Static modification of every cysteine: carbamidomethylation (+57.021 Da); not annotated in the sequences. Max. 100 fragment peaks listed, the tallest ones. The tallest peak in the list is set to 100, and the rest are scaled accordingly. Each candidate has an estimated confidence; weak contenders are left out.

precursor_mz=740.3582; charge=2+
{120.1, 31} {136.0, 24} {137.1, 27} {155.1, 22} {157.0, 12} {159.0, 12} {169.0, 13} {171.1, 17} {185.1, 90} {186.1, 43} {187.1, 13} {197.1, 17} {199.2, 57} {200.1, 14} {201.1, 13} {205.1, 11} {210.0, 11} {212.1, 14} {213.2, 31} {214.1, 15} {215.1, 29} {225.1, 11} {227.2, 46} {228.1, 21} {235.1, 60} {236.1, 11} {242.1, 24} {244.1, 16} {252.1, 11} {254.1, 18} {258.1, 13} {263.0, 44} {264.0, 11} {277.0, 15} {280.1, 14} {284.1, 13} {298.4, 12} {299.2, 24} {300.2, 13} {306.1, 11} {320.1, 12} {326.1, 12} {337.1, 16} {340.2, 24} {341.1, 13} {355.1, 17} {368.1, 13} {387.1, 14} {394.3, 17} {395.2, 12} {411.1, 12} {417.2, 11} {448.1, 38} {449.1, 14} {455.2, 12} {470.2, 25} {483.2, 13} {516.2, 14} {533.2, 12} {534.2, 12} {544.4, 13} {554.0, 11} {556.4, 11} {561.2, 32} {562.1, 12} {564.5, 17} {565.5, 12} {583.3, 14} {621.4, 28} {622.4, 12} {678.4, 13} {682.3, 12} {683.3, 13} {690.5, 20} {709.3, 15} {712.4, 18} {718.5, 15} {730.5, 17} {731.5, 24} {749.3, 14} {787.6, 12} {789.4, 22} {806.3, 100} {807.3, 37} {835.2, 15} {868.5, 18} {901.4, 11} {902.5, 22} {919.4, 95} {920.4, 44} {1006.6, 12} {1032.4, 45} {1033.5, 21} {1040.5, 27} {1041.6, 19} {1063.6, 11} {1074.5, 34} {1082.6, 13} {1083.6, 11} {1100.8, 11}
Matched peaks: 120.1: immonium F, 185.1: y1, 235.1: a2, 263.0: b2, 320.1: b3, 387.1: y3, 448.1: b4, 449.1: b4 iso1, 533.2: a5, 534.2: y4, 561.2: b5, 562.1: b5 iso1, 731.5: prec-H2O^2+, 749.3: y6, 806.3: y7, 807.3: y7 iso1, 919.4: y8, 920.4: y8 iso1, 1032.4: y9, 1033.5: y9 iso1
Putative peptide: DFGQIIGQSFSDR[+10.0083], firm
Modifications: a heavy SILAC label on R13
Chemical formula: C58[13C]6H96N14[15N]4O22
Calculated monoisotopic mass: 1478.7029 Da
Precursor error: -0.7 ppm
Explained intensity: 35%
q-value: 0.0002
Protein's organism: Saccharomyces cerevisiae
Measured neutral mass: 1478.702 Da
Residues whose order the peaks leave open: D1-F2, Q8-S9, S11-D12

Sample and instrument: The sample was sourced from Saccharomyces cerevisiae. The sample: material: chromatin fraction. Proteins were proteolysed with trypsin. Instrument: Orbitrap Fusion; fragmentation: HCD. Fragments were measured at unit resolution, so match them within 0.5 m/z.